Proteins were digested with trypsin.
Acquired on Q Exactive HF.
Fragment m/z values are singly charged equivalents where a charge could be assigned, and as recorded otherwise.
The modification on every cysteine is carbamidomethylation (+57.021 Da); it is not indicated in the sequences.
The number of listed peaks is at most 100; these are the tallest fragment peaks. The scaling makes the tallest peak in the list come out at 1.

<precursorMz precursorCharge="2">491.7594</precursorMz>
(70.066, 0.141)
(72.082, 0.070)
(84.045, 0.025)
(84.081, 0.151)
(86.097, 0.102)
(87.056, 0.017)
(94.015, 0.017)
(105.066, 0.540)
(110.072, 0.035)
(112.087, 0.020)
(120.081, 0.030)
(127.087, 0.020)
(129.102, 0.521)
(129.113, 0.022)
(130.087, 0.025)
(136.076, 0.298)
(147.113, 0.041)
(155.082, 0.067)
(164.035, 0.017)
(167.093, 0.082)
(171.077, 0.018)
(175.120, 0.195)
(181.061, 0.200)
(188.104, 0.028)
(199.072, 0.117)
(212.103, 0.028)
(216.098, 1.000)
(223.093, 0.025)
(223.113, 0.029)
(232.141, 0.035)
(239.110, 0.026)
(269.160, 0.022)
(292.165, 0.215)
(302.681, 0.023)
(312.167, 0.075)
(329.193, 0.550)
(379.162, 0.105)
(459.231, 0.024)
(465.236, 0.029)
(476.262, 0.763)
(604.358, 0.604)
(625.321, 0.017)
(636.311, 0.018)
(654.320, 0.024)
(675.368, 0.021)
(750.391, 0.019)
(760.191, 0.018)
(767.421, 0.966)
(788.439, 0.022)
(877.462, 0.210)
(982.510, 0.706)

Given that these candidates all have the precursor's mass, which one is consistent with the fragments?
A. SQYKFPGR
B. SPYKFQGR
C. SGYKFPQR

Choose A, SQYKFPGR.

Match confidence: very high, 99%
Ions assigned: b2 = 216.098 | y6 = 767.421 | y4 = 476.262 | parent = 982.510 | y5 = 604.358 | y3 = 329.193 | imm Y = 136.076 | YK internal = 292.165 | y1 = 175.120 | imm K-NH3 = 84.081 | imm P = 70.066 | b2-NH3 = 199.072 | b3 = 379.162 | y3-NH3 = 312.167 | PG internal = 155.082 | y2 = 232.141 | imm F = 120.081 | a2 = 188.104 | imm Q-NH3 = 84.045 | y4-NH3 = 459.231 | b5 = 654.320 | y5^2+ = 302.681 | imm R = 129.113 | PG-CO internal = 127.087 | imm R-NH3 = 112.087 | y6-NH3 = 750.391 | b5-H2O = 636.311